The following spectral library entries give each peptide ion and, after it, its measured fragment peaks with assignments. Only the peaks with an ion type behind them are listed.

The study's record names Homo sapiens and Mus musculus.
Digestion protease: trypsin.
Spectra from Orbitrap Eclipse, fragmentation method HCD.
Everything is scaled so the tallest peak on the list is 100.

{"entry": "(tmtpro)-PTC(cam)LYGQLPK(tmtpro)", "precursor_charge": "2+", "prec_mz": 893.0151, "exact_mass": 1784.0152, "msms": [[136.075,31.8,"Imm-Y"],[305.214,35.3,"whole tag"],[349.151,4.8,"internal YGQ"],[451.320,49.4,"y1"],[475.320,7.1,"a2"],[503.315,18.5,"b2"],[548.373,100.0,"y2"],[635.351,17.6,"a3"],[645.335,4.7,"b3-H2O"],[661.456,12.5,"y3"],[663.345,39.1,"b3"],[748.434,18.9,"a4"],[776.429,34.6,"b4"],[846.536,9.5,"y5"],[911.497,7.4,"a5"],[939.492,19.2,"b5"],[996.513,12.2,"b6"],[997.516,14.8,"b6 M+1"],[1009.603,3.5,"y6"],[1010.605,3.9,"y6 M+1"],[1096.578,9.6,"a7"],[1097.581,9.6,"a7 M+1"],[1124.572,22.6,"b7"],[1237.662,4.9,"b8"]]}
Confidence: 0.99

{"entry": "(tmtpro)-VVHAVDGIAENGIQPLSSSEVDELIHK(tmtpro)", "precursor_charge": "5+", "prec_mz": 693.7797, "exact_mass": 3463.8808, "msms": [[183.149,16.2,"internal PL-CO"],[201.087,4.1,"internal AE"],[201.123,4.0,"internal LS"],[211.144,4.0,"internal PL"],[245.076,7.4,"internal DE"],[294.693,22.9,"y2++"],[298.176,4.4,"internal PLS"],[305.214,10.7,"whole tag"],[320.708,41.3,"b3++"],[344.144,5.0,"internal EVD"],[356.227,41.8,"b4++"],[357.175,4.1,"internal DGIA"],[358.160,4.8,"internal DEL"],[404.283,9.8,"b1"],[405.761,16.2,"b5++"],[451.320,60.6,"y1"],[463.275,30.3,"b6++"],[491.785,100.0,"b7++"],[503.351,24.0,"b2"],[529.812,5.8,"y6++"],[548.327,39.1,"b8++"],[579.346,4.3,"y7++"],[583.846,48.6,"b9++"],[588.379,49.7,"y2"],[640.410,10.2,"b3"],[648.367,29.8,"b10++"],[687.382,6.5,"y9++"],[701.462,23.6,"y3"],[711.446,10.6,"b4"],[725.385,5.1,"b12-NH3++"],[730.900,4.6,"y10++"],[774.414,21.1,"y11++"],[810.515,9.4,"b5"],[814.548,8.2,"y4"],[830.959,4.7,"y12++"],[879.482,19.9,"y13++"],[943.588,4.7,"y5"],[982.564,4.8,"b7"],[1058.613,11.0,"y6"],[1067.658,4.1,"a8"],[1095.646,6.3,"b8"],[1157.683,6.2,"y7"],[1166.685,4.1,"b9"]]}
Confidence: 0.90

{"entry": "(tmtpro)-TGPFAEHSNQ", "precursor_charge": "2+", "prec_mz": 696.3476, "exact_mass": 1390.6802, "msms": [[147.076,9.1,"y1"],[197.103,2.5,"internal HS-CO"],[201.087,2.5,"internal AE"],[202.082,4.3,"internal SN"],[207.087,3.7,"internal HS-H2O"],[217.133,2.7,"internal PF-CO"],[225.098,17.0,"internal HS"],[239.114,2.0,"internal EH-CO"],[244.093,4.3,"y2-NH3"],[245.128,2.1,"internal PF"],[249.098,9.2,"internal EH-H2O"],[261.119,3.3,"y2"],[267.109,12.1,"internal EH"],[302.150,3.3,"internal GPF"],[305.214,10.0,"whole tag"],[316.165,2.6,"internal PFA"],[321.131,2.8,"internal HSN-H2O"],[331.125,3.7,"y3-NH3"],[338.146,5.0,"internal AEH"],[339.141,6.1,"internal HSN"],[373.187,2.7,"internal GPFA"],[378.267,3.5,"a1"],[406.262,24.0,"b1"],[445.208,3.2,"internal PFAE"],[463.284,37.5,"b2"],[467.200,8.8,"y4-H2O"],[468.184,6.6,"y4-NH3"],[485.211,15.2,"y4"],[513.771,2.0,"b7-H2O++"],[522.776,15.6,"b7++"],[557.287,7.7,"b8-H2O++"],[560.336,2.9,"b3"],[566.291,6.3,"b8++"],[582.268,2.4,"internal PFAEH"],[596.243,2.0,"y5-H2O"],[614.800,2.8,"b9-NH3++"],[623.314,3.1,"b9++"],[679.410,22.6,"a4"],[685.292,2.1,"y6"],[707.405,53.7,"b4"],[750.447,14.3,"a5"],[778.442,52.1,"b5"],[879.489,20.7,"a6"],[907.484,100.0,"b6"],[929.413,2.4,"y8"],[986.434,3.3,"y9"],[1016.548,2.8,"a7"],[1044.544,2.1,"b7"]]}
Confidence: 0.99